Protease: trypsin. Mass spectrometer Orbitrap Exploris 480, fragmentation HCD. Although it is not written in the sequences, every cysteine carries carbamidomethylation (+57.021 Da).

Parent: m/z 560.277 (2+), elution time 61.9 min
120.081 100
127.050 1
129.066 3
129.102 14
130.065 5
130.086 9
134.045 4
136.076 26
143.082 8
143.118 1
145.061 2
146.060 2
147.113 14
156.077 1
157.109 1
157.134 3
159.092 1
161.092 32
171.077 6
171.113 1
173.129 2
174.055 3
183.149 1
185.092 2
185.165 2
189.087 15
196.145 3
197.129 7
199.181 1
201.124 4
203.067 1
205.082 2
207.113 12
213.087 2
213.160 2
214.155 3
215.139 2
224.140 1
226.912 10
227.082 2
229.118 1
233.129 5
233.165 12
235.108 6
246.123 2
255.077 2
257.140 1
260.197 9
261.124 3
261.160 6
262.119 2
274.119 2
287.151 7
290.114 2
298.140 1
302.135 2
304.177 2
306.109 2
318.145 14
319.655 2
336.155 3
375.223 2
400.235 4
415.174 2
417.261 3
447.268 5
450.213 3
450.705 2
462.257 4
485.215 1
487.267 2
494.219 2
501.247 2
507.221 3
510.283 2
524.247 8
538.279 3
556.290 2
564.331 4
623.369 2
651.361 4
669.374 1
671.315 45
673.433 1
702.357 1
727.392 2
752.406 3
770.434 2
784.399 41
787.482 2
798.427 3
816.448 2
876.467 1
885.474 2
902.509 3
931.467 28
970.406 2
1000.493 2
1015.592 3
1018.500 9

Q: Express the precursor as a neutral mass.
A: First m/z − 1.00728, then × 2: 1118.539 Da.

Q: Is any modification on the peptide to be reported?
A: Nope.

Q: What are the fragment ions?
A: 120.081 [imm F], 671.315 [y5], 784.399 [y6], 161.092 [a2], 931.467 [y7], 136.076 [imm Y], 189.087 [b2], 318.145 [b3-H2O], 207.113 [internal-SF-CO], 233.165 [internal-FL-CO], 1018.500 [y8], 524.247 [y4], 235.108 [internal-SF], 261.160 [internal-FL], 171.077 [b2-H2O], 134.045 [y1], 564.331 [internal-FLFR], 538.279 [internal-FRYA], 507.221 [y4-NH3], 336.155 [b3], 417.261 [internal-LFR], 752.406 [b6], 304.177 [internal-FR], 205.082 [y2], 1000.493 [y8-H2O]

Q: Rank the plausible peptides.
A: TSFLFRYAD, probability 0.99